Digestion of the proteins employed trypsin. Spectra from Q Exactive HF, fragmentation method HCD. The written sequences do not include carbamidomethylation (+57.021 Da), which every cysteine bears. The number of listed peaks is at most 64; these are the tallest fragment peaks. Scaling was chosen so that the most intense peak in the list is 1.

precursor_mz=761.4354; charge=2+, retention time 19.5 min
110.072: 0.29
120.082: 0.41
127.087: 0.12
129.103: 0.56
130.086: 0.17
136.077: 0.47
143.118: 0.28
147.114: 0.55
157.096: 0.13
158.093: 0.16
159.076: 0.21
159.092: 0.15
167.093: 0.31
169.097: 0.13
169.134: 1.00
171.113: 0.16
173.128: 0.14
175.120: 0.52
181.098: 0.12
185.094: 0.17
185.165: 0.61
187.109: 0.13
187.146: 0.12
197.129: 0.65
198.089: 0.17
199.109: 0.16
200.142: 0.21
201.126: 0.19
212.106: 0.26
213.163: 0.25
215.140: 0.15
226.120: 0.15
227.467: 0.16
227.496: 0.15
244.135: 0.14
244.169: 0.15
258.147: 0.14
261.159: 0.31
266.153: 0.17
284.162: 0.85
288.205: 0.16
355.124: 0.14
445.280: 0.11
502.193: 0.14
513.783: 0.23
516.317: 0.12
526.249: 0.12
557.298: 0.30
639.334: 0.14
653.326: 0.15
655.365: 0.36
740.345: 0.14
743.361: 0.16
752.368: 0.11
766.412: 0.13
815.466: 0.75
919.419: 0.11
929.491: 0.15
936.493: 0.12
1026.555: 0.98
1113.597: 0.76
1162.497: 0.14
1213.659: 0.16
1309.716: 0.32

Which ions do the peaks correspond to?
147.114 [y1 +K], 261.159 [y2 +N], 445.280 [y4 +AI], 516.317 [y5 +A], 815.466 [y8 +PTT], 1026.555 [y10 +PN], 513.783 [y10^2+], 1113.597 [y11 +S], 557.298 [y11^2+], 1309.716 [y13 +PV], 655.365 [y13^2+], 213.163 [b2 +VL], 129.103 [y1-H2O], 130.086 [y1-NH3], 244.135 [y2-NH3], 185.165 [a2], 266.153 [int PVS-H2O], 284.162 [int PVS]

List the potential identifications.
VLPVSPNPTTAAINK
Estimated confidence: near certain, 99%

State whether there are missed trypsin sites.
Count: 0.

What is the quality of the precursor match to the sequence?
0.0 ppm, based on a calculated m/z of 761.4354.